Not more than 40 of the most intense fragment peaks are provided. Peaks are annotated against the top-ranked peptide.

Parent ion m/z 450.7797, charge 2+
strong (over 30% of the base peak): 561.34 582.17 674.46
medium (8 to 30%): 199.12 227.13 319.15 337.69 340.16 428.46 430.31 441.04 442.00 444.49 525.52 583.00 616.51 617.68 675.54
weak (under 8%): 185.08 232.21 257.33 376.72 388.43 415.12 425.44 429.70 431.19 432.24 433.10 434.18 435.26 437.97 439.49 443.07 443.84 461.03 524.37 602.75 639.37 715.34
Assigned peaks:
199.12	a2
227.13	b2
319.15	y2
337.69	y5²⁺
340.16	b3
430.31	y3-H2O
435.26	b4-H2O
442.00	parent-H2O²⁺
561.34	y4
582.17	b5
583.00	b5 M+1
674.46	y5
675.54	y5 M+1
First choice: IP[Oxidation]ILEK[Oxidation]R - 40% / IP[Oxidation]LLEK[Oxidation]R - 40% / ILLSEAVR - 10%

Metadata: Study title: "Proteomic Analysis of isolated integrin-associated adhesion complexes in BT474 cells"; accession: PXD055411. Material from Homo sapiens was analysed. Mass spectrometer: LTQ FT. Expect fragment mass errors of up to 0.5 m/z.